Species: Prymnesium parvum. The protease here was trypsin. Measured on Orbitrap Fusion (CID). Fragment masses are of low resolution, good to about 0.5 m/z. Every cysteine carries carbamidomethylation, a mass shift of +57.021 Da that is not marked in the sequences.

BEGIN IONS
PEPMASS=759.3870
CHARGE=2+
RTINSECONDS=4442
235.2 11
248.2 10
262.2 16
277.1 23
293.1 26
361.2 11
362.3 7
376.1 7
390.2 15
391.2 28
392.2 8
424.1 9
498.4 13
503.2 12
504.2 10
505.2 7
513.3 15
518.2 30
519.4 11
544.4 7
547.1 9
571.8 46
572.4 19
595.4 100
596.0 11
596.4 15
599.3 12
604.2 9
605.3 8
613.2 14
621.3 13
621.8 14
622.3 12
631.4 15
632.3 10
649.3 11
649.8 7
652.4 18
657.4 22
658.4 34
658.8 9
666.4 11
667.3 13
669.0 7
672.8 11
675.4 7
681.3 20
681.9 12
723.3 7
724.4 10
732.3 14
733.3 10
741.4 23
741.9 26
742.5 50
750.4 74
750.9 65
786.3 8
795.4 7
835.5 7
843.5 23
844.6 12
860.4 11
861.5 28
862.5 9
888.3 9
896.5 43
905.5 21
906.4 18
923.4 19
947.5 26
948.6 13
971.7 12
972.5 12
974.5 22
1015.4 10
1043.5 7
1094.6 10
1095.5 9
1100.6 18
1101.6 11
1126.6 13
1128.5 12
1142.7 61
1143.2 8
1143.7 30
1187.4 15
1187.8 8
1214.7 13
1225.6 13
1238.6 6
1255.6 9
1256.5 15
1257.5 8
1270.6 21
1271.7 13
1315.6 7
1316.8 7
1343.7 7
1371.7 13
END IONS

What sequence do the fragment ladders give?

The precursor is at m/z 759.3870, its charge is 2+, and its neutral mass is 1516.759 Da.

The y-ion series, read from the C-terminus, with a start of 19.018 (water plus a proton):
y2 248.2: +229.2 = a gap consistent with D + N, or K/Q + T
y3 361.2: +113.0 = L/I
y4 498.4: +137.2 = H
y5 595.4: +97.0 = P
y6 742.5: +147.1 = F
y7 843.5: +101.0 = T
y9 1100.6: +257.1 = a gap consistent with A + W, or C(+57.02) + P, or E + K/Q, or R + T
y10 1214.7: +114.1 = N
Last y ion to whole peptide (MH+): 303.1 = a gap consistent with F + R, or M(+15.99) + R

With a proton (1.007) as the starting point, the b ladder from the N-terminus reads:
b(n) 675.4: +674.4 = an unresolved gap
b(n) 923.4: +248.0 = a gap consistent with F + T, or M(+15.99) + T
b(n) 1270.6: +347.2 = an unresolved gap
b(n) 1371.7: +101.1 = T
Remaining mass between the last b ion and MH+ - H2O: 128.1 = K/Q

Reading, N- to C-terminus: [303.1 Da]N[257.1 Da]TFPHLT(K/Q) (unresolved stretches are given as masses). I and L are not distinguished.

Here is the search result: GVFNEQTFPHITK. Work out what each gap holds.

The gap of 303.1 is GVF, calculated 303.158.
The gap of 257.1 is EQ, calculated 257.101.
The whole peptide comes to 1516.767 Da, against 1516.759 measured.

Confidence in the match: almost certain, 99%
Peaks accounted for: 248.2 y2 | 361.2 y3 | 390.2 a4 | 498.4 y4 | 595.4 y5 | 657.4 b6-H2O | 658.4 b6-NH3 | 675.4 b6 | 681.3 y11²⁺ | 724.4 y6-H2O | 742.5 y6 | 750.4 parent-H2O²⁺ | 843.5 y7 | 844.6 y7 13C | 905.5 b8-H2O | 923.4 b8 | 1100.6 y9 | 1101.6 y9 13C | 1214.7 y10 | 1270.6 b11 | 1271.7 b11 13C | 1371.7 b12